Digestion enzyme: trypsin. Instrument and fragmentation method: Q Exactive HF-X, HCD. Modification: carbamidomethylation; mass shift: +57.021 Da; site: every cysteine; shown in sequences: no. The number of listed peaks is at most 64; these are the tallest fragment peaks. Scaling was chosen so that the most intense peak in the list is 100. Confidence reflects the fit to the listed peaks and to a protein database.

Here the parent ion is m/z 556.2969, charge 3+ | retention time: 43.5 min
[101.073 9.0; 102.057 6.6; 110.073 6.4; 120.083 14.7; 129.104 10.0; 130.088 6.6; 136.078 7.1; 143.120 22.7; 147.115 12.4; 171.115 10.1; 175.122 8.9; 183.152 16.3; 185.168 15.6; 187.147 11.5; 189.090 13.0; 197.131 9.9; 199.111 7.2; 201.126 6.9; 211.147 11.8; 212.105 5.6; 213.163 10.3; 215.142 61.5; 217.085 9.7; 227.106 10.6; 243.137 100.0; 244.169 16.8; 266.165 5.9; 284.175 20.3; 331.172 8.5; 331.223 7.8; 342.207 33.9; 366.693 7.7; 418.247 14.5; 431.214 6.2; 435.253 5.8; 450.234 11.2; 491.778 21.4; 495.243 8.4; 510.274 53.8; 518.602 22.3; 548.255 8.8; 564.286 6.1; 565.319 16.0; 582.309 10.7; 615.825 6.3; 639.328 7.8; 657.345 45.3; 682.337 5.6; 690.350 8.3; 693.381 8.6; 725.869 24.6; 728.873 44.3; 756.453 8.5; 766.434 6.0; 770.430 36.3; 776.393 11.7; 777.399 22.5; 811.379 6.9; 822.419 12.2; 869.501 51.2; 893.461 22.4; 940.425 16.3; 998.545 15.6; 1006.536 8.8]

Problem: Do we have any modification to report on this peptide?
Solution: No, none.

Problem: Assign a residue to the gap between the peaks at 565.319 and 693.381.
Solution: They sit 128.062 apart, and that matches glutamine (Q) (residue mass 128.059).

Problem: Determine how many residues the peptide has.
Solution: A total of 15 residues.

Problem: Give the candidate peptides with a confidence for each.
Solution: IPPESHLAEQFGVSR
Certainty: near certain, 99%

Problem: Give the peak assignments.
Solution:
175.12  y1
418.25  y4
565.32  y5
693.38  y6
822.42  y7
893.46  y8
1006.54  y9
615.83  y11²⁺
728.87  y13²⁺
777.40  y14²⁺
518.60  y14³⁺
211.15  b2
331.17  b6²⁺
183.15  a2
548.26  int(PPESH)
564.29  int(PESHL)
101.07  Imm-Q
102.06  Imm-E
110.07  Imm-H
120.08  Imm-F
Probable co-eluting peptide: IEVIFPEHK (2+, m/z 556.32): y1 147.12, b2 243.14, y2 284.18, b3 342.21, y4 510.27, y5 657.35, y6 770.43, y7 869.50, y8 998.55